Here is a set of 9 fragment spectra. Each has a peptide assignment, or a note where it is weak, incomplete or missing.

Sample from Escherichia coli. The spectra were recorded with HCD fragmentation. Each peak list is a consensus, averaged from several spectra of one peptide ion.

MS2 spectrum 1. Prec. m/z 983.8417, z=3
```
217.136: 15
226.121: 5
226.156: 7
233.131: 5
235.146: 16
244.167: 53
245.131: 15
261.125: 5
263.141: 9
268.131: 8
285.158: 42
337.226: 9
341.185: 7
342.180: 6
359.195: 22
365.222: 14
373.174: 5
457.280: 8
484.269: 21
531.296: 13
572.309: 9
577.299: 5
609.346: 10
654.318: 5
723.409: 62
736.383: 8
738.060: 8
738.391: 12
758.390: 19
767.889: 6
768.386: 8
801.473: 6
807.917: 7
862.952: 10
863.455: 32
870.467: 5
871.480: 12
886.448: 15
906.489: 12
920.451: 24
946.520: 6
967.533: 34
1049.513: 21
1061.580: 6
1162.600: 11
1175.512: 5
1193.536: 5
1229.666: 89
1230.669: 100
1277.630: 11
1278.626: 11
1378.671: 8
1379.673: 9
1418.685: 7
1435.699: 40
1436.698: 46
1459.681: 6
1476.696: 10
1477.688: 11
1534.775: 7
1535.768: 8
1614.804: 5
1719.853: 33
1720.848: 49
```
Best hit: NKIEAGYVAVGKNAVGTDLYQWDNVPK
Confidence: 99%
Runners-up: -
Matched intensity: 41%
Backbone bonds with an ion: 13 of 26
Peak labels: 226.121 -> b2-NH3, 226.156 -> y2-H2O, 244.167 -> y2, 285.158 -> NAV internal, 342.180 -> NAVG internal, 373.174 -> VGTD internal, 457.280 -> y4, 572.309 -> y5, 758.390 -> y6, 767.889 -> y13^2+, 768.386 -> y13^2+ isotope, 886.448 -> y7, 946.520 -> b9, 1049.513 -> y8, 1162.600 -> y9, 1277.630 -> y10, 1278.626 -> y10 isotope, 1378.671 -> y11, 1379.673 -> y11 isotope, 1418.685 -> y12-NH3, 1435.699 -> y12, 1436.698 -> y12 isotope, 1534.775 -> y13, 1535.768 -> y13 isotope, 1719.853 -> y15, 1720.848 -> y15 isotope

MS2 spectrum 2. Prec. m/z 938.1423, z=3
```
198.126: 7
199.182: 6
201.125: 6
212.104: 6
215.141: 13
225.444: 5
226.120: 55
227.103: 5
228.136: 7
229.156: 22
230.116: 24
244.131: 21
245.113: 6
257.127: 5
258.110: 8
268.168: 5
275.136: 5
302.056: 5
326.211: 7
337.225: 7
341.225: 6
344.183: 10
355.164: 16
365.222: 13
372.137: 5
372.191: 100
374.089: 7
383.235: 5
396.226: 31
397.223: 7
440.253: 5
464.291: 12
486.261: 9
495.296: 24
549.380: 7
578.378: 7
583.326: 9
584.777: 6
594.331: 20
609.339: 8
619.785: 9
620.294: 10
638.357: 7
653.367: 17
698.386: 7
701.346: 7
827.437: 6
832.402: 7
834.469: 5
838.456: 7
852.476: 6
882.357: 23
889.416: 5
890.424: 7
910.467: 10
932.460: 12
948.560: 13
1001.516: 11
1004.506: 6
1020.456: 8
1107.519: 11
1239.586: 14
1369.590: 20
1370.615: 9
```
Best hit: MPLEDFVGMFAMPALN(deam)VPVVPAIPQQ
Confidence: 90%
Runners-up: -
Matched intensity: 33%
Backbone bonds with an ion: 8 of 25
Peak labels: 257.127 -> y2-H2O, 258.110 -> y2-NH3, 268.168 -> VPA internal, 275.136 -> y2, 355.164 -> y3-NH3, 372.191 -> y3, 464.291 -> PVVPA internal, 653.367 -> y6, 701.346 -> PLEDFV internal, 832.402 -> b7, 834.469 -> y8-NH3, 889.416 -> b8, 932.460 -> p-NH3^3+, 948.560 -> y9, 1020.456 -> b9, 1369.590 -> b12, 1370.615 -> b12 isotope

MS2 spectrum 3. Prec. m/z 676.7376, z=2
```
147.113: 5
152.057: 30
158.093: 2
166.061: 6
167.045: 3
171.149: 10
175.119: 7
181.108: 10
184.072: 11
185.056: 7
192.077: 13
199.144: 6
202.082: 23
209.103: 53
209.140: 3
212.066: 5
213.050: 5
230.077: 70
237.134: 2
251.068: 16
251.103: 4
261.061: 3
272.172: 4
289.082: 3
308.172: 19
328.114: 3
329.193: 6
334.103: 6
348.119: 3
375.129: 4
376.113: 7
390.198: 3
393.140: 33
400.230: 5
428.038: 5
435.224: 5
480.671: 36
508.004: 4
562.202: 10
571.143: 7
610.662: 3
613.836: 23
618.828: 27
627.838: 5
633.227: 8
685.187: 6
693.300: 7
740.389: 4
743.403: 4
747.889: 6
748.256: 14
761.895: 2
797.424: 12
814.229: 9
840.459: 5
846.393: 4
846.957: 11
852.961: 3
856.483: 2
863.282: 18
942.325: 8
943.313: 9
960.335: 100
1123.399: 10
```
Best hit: NDYPDDY(ph)NEK
Confidence: 99%
Runners-up: -
Matched intensity: 52%
Backbone bonds with an ion: 7 of 9
Peak labels: 147.113 -> y1, 202.082 -> a2, 212.066 -> b2-H2O, 213.050 -> b2-NH3, 230.077 -> b2, 328.114 -> PDD internal, 375.129 -> b3-H2O, 376.113 -> b3-NH3, 390.198 -> y3, 393.140 -> b3, 480.671 -> y7^2+, 562.202 -> y8^2+, 571.143 -> PDDY(ph) internal, 633.227 -> y4, 685.187 -> PDDY(ph)N internal, 748.256 -> y5, 814.229 -> PDDY(ph)NE internal, 863.282 -> y6, 942.325 -> y7-H2O, 943.313 -> y7-NH3, 960.335 -> y7, 1123.399 -> y8

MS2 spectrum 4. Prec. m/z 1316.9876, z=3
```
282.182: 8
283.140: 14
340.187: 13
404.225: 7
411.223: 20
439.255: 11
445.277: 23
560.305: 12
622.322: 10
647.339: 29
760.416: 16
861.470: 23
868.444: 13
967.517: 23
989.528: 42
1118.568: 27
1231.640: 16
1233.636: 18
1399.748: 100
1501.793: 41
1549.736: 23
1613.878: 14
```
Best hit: N(deam)GKPLEVEVTLDTSTSSSASAEMITPALEGATLSDGQLK
Confidence: 90%
Runners-up: -
Matched intensity: 79%
Backbone bonds with an ion: 11 of 38
Peak labels: 282.182 -> PAL internal, 283.140 -> b3-H2O, 340.187 -> PLE internal, 411.223 -> PALE internal, 439.255 -> PLEV internal, 445.277 -> y4, 560.305 -> y5, 622.322 -> b6-H2O, 647.339 -> y6, 760.416 -> y7, 861.470 -> y8, 868.444 -> b8, 967.517 -> b9, 989.528 -> y10, 1118.568 -> y11, 1399.748 -> y14, 1613.878 -> y16

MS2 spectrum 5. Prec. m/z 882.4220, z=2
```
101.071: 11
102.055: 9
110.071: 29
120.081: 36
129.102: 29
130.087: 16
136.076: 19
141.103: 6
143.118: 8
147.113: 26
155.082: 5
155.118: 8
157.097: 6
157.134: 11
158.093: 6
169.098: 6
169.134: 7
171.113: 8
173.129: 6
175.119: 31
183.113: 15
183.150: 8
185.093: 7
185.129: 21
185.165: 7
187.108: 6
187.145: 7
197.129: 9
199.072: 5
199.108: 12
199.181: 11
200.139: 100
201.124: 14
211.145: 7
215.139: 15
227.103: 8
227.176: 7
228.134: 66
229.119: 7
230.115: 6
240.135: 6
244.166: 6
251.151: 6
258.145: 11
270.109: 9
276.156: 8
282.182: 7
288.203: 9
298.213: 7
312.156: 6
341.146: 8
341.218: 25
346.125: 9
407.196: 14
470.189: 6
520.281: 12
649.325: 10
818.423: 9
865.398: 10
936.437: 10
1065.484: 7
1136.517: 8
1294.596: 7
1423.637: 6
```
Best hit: NLIESAAEASEELMEK
Confidence: 99%
Runners-up: -
Matched intensity: 49%
Backbone bonds with an ion: 12 of 15
Peak labels: 102.055 -> E immonium, 129.102 -> y1-H2O, 130.087 -> y1-NH3, 147.113 -> y1, 199.181 -> LI-CO internal, 200.139 -> a2, 227.176 -> LI internal, 228.134 -> b2, 230.115 -> SAA internal, 258.145 -> y2-H2O, 276.156 -> y2, 341.218 -> b3, 346.125 -> SEE internal, 407.196 -> y3, 520.281 -> y4, 649.325 -> y5, 865.398 -> y7, 936.437 -> y8, 1065.484 -> y9, 1136.517 -> y10, 1294.596 -> y12, 1423.637 -> y13

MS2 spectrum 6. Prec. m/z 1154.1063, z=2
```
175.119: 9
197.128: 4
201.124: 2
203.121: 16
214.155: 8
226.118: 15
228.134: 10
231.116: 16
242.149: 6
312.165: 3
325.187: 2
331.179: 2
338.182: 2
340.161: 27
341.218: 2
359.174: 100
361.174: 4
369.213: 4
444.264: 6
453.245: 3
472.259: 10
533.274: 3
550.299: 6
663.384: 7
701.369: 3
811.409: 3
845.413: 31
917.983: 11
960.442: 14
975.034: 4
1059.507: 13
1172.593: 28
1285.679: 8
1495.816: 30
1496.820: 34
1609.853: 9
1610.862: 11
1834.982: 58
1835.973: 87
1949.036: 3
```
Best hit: MVQIPQN(deam)PLILVDGSSYLYR
Confidence: 98%
Runners-up: -
Matched intensity: 59%
Backbone bonds with an ion: 11 of 19
Peak labels: 175.119 -> y1, 203.121 -> a2, 214.155 -> QI-CO internal, 226.118 -> PQ internal, 228.134 -> VQ internal, 231.116 -> b2, 242.149 -> QI internal, 331.179 -> a3, 338.182 -> y2, 341.218 -> VQI internal, 359.174 -> b3, 444.264 -> a4, 472.259 -> b4, 845.413 -> y7, 960.442 -> y8, 1059.507 -> y9, 1172.593 -> y10, 1285.679 -> y11, 1495.816 -> y13, 1496.820 -> y13 isotope, 1949.036 -> y17

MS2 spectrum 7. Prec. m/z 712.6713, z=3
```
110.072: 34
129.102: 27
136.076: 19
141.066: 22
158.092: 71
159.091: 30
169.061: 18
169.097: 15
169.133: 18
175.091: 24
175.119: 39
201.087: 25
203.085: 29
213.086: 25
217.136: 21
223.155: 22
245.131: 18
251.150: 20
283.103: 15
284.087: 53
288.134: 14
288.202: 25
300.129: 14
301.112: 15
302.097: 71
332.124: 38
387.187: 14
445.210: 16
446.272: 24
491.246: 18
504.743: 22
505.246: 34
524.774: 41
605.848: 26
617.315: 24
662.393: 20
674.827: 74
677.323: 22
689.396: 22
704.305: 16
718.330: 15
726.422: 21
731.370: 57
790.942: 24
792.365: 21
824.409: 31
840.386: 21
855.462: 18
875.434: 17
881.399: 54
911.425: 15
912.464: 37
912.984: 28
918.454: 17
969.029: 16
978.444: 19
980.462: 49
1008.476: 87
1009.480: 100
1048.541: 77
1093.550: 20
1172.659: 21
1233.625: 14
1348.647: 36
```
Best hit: NAN(deam)STWLN(deam)GQPFDKDLSAR
Confidence: 70%
Runners-up: N(deam)ANSTWLN(deam)GQPFDKDLSAR (30%)
The fragments leave the site open.
Peak labels under the best match: 158.092 -> a2, 159.091 -> W immonium, 169.061 -> b2-NH3, 175.119 -> y1, 283.103 -> b3-H2O, 284.087 -> b3-NH3, 301.112 -> b3, 387.187 -> DLSA internal, 446.272 -> y4, 524.774 -> y9^2+, 617.315 -> y11^2+, 674.827 -> y12^2+, 689.396 -> y6, 731.370 -> y13^2+, 824.409 -> y14^2+, 918.454 -> y16^2+, 1048.541 -> y9, 1233.625 -> y11, 1348.647 -> y12

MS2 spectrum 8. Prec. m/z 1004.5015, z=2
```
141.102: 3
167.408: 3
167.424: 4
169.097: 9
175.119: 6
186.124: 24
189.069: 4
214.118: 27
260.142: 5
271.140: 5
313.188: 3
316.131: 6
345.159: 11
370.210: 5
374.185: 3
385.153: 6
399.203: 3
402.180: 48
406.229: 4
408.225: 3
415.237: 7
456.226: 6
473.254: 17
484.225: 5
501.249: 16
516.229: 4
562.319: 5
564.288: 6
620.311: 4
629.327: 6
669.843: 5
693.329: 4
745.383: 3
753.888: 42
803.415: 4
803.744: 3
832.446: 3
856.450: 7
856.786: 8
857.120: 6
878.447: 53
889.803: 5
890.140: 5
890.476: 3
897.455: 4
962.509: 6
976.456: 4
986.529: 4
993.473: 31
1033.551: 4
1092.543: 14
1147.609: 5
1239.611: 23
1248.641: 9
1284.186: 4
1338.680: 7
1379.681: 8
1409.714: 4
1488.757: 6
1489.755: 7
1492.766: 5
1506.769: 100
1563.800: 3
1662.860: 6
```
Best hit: N(deam)VMGVPAVFVN(deam)GKEFGQGR
Confidence: 99%
Runners-up: -
Matched intensity: 60%
Backbone bonds with an ion: 13 of 18
Peak labels: 141.102 -> PA-CO internal, 169.097 -> PA internal, 175.119 -> y1, 186.124 -> GK internal, 189.069 -> MG internal, 385.153 -> b4-H2O, 399.203 -> y4-H2O, 415.237 -> PAVF internal, 484.225 -> b5-H2O, 564.288 -> y5, 620.311 -> y11^2+, 629.327 -> PAVFVN(deam) internal, 669.843 -> y12^2+, 693.329 -> y6, 753.888 -> y14^2+, 803.415 -> y15^2+, 878.447 -> y8, 897.455 -> y17^2+, 976.456 -> y9-NH3, 993.473 -> y9, 1092.543 -> y10, 1239.611 -> y11, 1338.680 -> y12, 1409.714 -> y13, 1488.757 -> y14-H2O, 1489.755 -> y14-NH3, 1506.769 -> y14, 1662.860 -> y16

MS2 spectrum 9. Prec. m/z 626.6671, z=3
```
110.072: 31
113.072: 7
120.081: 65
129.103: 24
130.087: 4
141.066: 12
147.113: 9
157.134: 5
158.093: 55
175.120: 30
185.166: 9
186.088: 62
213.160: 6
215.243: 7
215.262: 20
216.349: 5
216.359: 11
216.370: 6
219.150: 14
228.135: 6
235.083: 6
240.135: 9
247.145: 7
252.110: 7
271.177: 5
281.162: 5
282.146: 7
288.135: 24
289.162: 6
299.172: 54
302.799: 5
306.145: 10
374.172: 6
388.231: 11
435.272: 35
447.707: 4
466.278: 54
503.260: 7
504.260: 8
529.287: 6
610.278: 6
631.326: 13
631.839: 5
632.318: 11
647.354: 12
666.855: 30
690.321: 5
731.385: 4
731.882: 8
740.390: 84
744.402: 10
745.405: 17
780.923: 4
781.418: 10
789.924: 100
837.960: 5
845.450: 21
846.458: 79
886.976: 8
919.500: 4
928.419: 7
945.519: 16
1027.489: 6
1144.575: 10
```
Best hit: N(deam)AIVFATNDKRPDFLR
Confidence: 99%
Runners-up: -
Matched intensity: 55%
Backbone bonds with an ion: 8 of 15
Peak labels: 120.081 -> F immonium, 158.093 -> y1-NH3, 175.120 -> y1, 185.166 -> IV-CO internal, 213.160 -> IV internal, 219.150 -> VF-CO internal, 247.145 -> VF internal, 271.177 -> y2-NH3, 282.146 -> b3-H2O, 435.272 -> y3, 466.278 -> y7^2+, 647.354 -> y5, 666.855 -> y11^2+, 731.385 -> y12-H2O^2+, 731.882 -> y12-NH3^2+, 740.390 -> y12^2+, 780.923 -> y13-H2O^2+, 781.418 -> y13-NH3^2+, 789.924 -> y13^2+, 837.960 -> y14-NH3^2+, 846.458 -> y14^2+